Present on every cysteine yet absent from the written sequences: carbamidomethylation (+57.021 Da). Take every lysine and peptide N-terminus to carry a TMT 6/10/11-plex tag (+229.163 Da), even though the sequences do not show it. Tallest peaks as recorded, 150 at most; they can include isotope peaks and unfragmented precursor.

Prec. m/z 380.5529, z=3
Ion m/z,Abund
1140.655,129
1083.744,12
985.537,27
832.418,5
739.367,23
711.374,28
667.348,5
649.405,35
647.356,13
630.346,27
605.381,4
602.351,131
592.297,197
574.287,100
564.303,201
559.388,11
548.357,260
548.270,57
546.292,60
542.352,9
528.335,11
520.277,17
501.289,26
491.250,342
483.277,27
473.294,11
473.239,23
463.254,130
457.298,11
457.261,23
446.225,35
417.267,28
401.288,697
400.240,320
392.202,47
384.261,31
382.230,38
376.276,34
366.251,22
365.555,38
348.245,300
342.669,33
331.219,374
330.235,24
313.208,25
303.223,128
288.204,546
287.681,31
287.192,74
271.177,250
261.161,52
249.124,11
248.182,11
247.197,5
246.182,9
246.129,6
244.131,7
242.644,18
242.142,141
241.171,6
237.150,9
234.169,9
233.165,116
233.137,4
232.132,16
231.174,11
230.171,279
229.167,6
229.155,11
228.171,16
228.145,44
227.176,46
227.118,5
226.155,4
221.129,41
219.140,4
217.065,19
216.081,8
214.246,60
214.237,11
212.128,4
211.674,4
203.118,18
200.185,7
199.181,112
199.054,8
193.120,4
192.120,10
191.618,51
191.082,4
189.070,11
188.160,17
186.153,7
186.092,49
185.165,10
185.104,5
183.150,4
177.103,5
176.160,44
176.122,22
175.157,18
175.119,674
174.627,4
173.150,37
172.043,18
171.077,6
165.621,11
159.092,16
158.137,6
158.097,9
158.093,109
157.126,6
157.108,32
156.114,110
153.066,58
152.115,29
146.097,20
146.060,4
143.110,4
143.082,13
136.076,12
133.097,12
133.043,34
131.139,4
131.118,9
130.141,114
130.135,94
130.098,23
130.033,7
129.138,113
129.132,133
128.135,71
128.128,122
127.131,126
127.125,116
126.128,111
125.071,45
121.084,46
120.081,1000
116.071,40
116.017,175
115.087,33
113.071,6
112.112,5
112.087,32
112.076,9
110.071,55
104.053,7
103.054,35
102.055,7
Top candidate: TCTFILR, very strong
Modified residues: only the fixed ones; Molecular formula: C48[13C]4H87N12[15N]O13S; Mass error: -0.2 ppm; Intensity explained: 69%; Bond coverage: 6 of 6; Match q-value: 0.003; Protein match: T-complex protein 1 subunit eta (CCT7, Q99832); Position in protein: 369-375; Organism: Homo sapiens; Observed mass: 1138.637 Da; Residues the ladder does not order: none
Fragment annotation:
112.087,imm. R-NH3
120.081,imm. F
121.084,imm. F isotope
126.128,reporter ion
127.125,reporter ion
127.131,reporter ion
128.128,reporter ion
128.135,reporter ion
129.132,reporter ion
129.138,reporter ion
130.135,reporter ion
130.141,reporter ion
131.139,reporter ion
133.043,imm. C(cam)
157.108,y1-H2O
158.093,y1-NH3
175.119,y1
176.122,y1 isotope
199.181,internal-IL-CO
200.185,internal-IL-CO isotope
221.129,internal-TF-CO
227.176,internal-IL
230.171,cleaved tag
231.174,cleaved tag isotope
233.165,internal-FI-CO
234.169,internal-FI-CO isotope
249.124,internal-TF
261.161,internal-FI
271.177,y2-NH3
288.204,y2
303.223,a1
331.219,b1
384.261,y3-NH3
401.288,y3
463.254,a2
473.239,b2-H2O
491.250,b2
548.357,y4
564.303,a3
574.287,b3-H2O
592.297,b3
649.405,y5
711.374,a4
739.367,b4

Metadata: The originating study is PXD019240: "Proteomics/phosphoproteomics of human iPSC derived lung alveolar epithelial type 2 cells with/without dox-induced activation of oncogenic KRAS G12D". This sample is of Homo sapiens origin. The sample: strain: iPSC line with NKX2-1 GFP and SFTPC tdTomato reporters; material: iPSC-derived alveolar epithelial type 2 cells; genotype: doxycycline-inducible KRAS G12D in AAVS1; extract: whole proteome; tmt mix: doxycycline vs vehicle. Proteins were subjected to digestion with trypsin. Data were collected on Q Exactive HF-X. Note that fragments of known charge are reported as if singly charged.